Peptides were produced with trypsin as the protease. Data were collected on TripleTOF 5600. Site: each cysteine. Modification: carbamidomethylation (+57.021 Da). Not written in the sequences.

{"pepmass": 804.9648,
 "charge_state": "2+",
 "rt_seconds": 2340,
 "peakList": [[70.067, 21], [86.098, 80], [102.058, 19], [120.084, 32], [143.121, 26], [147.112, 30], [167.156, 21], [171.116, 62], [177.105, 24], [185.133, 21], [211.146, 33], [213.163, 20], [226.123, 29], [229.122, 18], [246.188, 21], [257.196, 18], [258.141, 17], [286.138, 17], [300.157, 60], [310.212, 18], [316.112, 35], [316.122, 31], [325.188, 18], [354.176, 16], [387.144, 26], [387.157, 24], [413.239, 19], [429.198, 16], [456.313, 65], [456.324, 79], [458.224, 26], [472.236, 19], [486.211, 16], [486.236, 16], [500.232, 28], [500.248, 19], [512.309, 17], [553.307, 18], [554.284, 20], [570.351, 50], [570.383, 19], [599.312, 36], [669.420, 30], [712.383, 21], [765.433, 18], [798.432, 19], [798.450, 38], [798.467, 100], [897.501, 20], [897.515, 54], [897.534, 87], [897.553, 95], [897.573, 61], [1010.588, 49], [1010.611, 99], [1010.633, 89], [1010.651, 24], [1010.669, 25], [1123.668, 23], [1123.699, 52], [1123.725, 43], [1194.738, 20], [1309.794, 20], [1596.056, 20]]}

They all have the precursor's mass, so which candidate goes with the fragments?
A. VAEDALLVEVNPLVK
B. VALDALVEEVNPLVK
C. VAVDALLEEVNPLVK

Chosen: A (VAEDALLVEVNPLVK). The b and y ions that match come to 15 for A, 6 for B and 6 for C.

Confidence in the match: high
Identified fragments: {"798.467": "y7", "1010.633": "y9", "897.534": "y8", "86.098": "immonium L/I", "456.313": "y4", "171.116": "b2", "300.157": "b3", "1123.699": "y10", "570.351": "y5", "599.312": "b6", "316.112": "int. AED", "147.112": "y1", "669.420": "y6", "458.224": "a5", "712.383": "b7", "70.067": "immonium P", "1194.738": "y11", "1309.794": "y12", "413.239": "int. DALL", "310.212": "int. PLV", "486.211": "b5", "429.198": "int. EDAL"}